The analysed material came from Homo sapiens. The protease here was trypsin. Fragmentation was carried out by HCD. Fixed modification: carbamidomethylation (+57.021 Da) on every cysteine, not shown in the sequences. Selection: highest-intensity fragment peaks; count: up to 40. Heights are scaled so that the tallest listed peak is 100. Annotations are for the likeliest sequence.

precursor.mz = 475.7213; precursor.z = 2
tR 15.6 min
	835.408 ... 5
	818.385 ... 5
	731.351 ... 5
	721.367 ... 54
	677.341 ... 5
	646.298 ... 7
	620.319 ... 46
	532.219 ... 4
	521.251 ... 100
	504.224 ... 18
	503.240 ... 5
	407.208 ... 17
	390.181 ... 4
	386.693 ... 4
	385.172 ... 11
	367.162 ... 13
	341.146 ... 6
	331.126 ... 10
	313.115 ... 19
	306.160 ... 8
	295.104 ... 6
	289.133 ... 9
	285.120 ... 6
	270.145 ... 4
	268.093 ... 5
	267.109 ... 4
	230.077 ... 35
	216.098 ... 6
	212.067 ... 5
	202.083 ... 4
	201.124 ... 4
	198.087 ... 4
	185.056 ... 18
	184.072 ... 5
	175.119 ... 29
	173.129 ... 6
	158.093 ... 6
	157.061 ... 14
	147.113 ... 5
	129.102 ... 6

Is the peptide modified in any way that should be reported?
Yes. Present: deamidation on N1.

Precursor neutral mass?
949.428 Da, where the mass equals 2 times (m/z − 1.00728).

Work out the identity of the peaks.
y1-17 = 158.093, int. TV-28 = 173.129, y1 = 175.119, int. NT-18 = 198.087, int. TV = 201.124, a2 = 202.083, b2-18 = 212.067, int. NT = 216.098, b2 = 230.077, y2-17 = 289.133, y2 = 306.160, b3-18 = 313.115, b3 = 331.126, y3-17 = 390.181, y3 = 407.208, y4-18 = 503.240, y4-17 = 504.224, y4 = 521.251, y5 = 620.319, y6 = 721.367, y7-17 = 818.385, y7 = 835.408

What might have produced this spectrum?
N(deam)NTVNTMR
Match confidence: 95%